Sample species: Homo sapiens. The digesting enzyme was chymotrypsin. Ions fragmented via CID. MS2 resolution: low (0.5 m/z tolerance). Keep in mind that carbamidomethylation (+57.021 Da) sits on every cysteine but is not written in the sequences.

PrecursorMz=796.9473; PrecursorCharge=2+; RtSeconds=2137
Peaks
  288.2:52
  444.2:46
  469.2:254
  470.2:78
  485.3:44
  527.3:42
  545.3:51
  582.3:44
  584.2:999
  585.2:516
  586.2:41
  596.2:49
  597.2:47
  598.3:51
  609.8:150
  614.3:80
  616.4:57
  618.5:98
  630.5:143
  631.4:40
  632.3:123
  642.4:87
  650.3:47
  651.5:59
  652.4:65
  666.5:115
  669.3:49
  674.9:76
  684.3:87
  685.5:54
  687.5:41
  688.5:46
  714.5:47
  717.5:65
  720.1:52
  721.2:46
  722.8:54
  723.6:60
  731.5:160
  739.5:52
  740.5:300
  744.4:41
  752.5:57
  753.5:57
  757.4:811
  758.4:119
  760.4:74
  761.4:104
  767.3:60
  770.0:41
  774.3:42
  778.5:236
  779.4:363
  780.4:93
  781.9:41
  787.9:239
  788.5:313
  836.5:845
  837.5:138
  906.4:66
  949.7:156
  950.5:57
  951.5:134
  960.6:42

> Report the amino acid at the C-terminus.
L/I = leucine or isoleucine.

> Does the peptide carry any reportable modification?
Modifications to report: none.

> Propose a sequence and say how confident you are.
1) RLSGVEDGHQRIIL (0.99)

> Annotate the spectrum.
485.3  a5
614.3  a6
618.5  b11++
642.4  y5 or b6
731.5  b13++
757.4  b7
758.4  b7 13C
761.4  y6-H2O
779.4  y6
780.4  y6 13C
787.9  parent-H2O++
836.5  y7
837.5  y7 13C
951.5  b9 or y8

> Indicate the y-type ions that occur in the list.
y6 and y7.

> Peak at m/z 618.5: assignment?
m/z 618.5 corresponds to b11++, i.e. the first 11 residues (RLSGVEDGHQR), charge 2+.

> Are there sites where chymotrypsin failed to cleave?
Yes; the enzyme missed 1, after L2.